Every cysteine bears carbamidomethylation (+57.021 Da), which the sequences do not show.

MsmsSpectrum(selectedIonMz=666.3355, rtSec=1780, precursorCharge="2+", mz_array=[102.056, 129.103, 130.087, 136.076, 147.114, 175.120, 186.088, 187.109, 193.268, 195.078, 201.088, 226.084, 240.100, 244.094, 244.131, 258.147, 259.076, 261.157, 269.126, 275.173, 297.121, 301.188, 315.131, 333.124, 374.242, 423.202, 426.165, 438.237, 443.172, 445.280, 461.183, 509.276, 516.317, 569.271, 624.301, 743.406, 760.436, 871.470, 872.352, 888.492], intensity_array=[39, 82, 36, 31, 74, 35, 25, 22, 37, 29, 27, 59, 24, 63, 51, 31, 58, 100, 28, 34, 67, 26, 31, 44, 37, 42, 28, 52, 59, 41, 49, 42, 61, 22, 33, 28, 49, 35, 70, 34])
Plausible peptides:
1. ENAEQSR[Deamidated]AAINK | near certain
Calculated monoisotopic mass: 1330.6477 Da; Share of listed intensity explained: 58%; Cleavages seen: 9 of 11; Taxon: Homo sapiens
Identified fragments: y_2 = 261.16; y_1-H2O = 129.10; y_1 = 147.11; b_3-H2O = 297.12; b_2 = 244.09; y_5 = 516.32; b_2-H2O = 226.08; y_2-NH3 = 244.13; y_7 = 760.44; y_9^2 = 509.28; y_4 = 445.28; a_1 = 102.06; y_3 = 374.24; y_1-NH3 = 130.09; y_8-NH3 = 871.47; y_8 = 888.49; b_3 = 315.13; b_4-H2O = 426.17; y_7-NH3 = 743.41; AE internal = 201.09; NA internal = 186.09

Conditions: The sample was taken from Homo sapiens. Sample conditions: material: saliva; clinical group: healthy; fraction: 5. Enzyme used for proteolysis: trypsin. The spectra were recorded with HCD fragmentation.